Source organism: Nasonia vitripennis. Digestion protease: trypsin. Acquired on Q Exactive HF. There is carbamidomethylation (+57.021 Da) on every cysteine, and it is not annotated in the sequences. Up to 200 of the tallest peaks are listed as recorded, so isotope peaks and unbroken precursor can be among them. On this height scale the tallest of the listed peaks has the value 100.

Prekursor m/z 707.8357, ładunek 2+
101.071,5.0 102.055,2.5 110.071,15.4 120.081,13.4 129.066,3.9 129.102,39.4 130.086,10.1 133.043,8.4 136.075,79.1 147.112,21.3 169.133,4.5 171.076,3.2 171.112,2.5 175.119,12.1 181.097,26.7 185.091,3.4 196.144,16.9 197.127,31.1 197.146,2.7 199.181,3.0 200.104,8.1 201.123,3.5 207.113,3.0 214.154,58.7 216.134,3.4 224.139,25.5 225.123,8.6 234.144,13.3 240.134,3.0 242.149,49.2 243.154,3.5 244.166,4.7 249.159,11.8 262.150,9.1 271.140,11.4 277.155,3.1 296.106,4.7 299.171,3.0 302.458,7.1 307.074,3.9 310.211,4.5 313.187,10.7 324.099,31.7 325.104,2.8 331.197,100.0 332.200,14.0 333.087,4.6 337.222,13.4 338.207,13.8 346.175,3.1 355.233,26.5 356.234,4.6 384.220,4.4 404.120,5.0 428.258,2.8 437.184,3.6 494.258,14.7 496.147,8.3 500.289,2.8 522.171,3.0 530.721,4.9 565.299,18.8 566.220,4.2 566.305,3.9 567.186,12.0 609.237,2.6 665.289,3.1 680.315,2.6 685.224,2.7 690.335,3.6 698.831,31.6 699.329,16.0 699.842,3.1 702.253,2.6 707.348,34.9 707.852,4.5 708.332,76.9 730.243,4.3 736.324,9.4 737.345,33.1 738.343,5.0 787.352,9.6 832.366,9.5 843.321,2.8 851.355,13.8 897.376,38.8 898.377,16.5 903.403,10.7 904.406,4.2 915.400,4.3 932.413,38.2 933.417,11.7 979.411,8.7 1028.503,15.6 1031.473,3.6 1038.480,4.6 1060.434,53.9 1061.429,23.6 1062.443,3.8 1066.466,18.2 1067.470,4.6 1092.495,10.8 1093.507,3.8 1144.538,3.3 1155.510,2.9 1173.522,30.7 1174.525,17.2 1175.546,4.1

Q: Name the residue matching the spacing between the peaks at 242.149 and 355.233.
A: The residue mass of leucine or isoleucine (L/I) is 113.084, which matches the gap of 113.084.

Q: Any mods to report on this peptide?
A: No reportable modification.

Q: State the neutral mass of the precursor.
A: 1413.657 Da [(m/z − 1.00728) × 2].

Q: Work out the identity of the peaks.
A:
147.112: y1 +K
234.144: y2 +S
331.197: y3 +P
494.258: y4 +Y
565.299: y5 +A
737.345: y7 +GD
897.376: y8 +C
1060.434: y9 +Y
530.721: y9(2+)
1173.522: y10 +I
242.149: b2 +QL
355.233: b3 +I
129.102: y1-H2O
130.086: y1-NH3
216.134: y2-H2O
313.187: y3-H2O
1155.510: y10-H2O
224.139: b2-H2O
225.123: b2-NH3
337.222: b3-H2O
338.207: b3-NH3
500.289: b4-H2O
832.366: b7-H2O
903.403: b8-H2O
1066.466: b9-H2O
101.071: a1
214.154: a2
698.831: precursor-H2O(2+)
185.091: int. PS
249.159: int. IY-CO
277.155: int. IY
296.106: int. YC-CO
324.099: int. YC
333.087: int. CGD
404.120: int. CGDA
437.184: int. IYC
496.147: int. YCGD
133.043: imm. C(cam)
136.075: imm. Y
243.154: b2 iso1
325.104: int. YC iso1
332.200: y3 iso1
356.234: b3 iso1
566.305: y5 iso1
699.329: precursor-H2O(2+) iso1
738.343: y7 iso1
898.377: y8 iso1
904.406: b8-H2O iso1
1061.429: y9 iso1
1067.470: b9-H2O iso1
1174.525: y10 iso1

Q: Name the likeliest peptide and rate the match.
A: QLIYCGDAYPSK
ID confidence: confident, 99%

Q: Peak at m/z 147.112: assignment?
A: The ion observed at m/z 147.112 is y1. It represents the last residue (K), charge 1+.

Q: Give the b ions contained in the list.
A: b2 and b3.

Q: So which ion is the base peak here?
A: The signal at m/z 331.197 is annotated y3: the last 3 residues (PSK), charge 1+.

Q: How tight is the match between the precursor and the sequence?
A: Calculated m/z: 707.8372; error: -2.1 ppm.